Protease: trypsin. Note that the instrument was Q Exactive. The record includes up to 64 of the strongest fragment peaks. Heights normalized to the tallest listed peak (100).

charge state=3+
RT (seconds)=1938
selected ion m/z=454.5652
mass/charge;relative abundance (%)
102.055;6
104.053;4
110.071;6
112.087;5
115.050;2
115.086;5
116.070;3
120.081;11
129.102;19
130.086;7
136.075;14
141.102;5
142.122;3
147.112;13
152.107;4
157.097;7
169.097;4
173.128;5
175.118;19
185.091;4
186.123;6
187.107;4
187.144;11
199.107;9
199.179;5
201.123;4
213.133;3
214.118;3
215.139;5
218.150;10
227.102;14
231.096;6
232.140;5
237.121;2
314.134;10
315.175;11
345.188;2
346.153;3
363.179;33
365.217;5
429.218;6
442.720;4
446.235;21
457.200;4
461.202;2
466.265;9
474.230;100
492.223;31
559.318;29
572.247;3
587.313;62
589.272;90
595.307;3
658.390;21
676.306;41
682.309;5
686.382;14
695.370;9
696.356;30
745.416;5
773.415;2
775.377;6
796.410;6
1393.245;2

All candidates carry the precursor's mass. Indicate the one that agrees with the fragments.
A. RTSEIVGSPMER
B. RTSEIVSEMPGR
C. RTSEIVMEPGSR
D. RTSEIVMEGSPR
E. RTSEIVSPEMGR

Answer: E
How many b and y ions match? 7 for A, 10 for B, 7 for C, 7 for D and 12 for E.

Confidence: firm
Interpreted peaks: imm(E) 102.055 | imm(M) 104.053 | imm(R-17) 112.087 | int SP-28 157.097 | int VS-18 169.097 | y1 175.118 | int SP 185.091 | int VS 187.107 | int PE-28 199.107 | int PE 227.102 | y2 232.140 | int SPE 314.134 | b3 345.188 | y3-17 346.153 | y3 363.179 | a4 446.235 | b4-17 457.200 | b4 474.230 | y4 492.223 | a5 559.318 | y5-17 572.247 | b5 587.313 | y5 589.272 | a6 658.390 | y6 676.306 | b6 686.382 | a7 745.416 | b7 773.415 | y7 775.377
Likely also present: GGVTETFAK/2 at m/z 455.24, with b2 115.050 | y1 147.112 | b3 214.118 | y2 218.150 | y3 365.217 | y4 466.265 | y5 595.307 | y6 696.356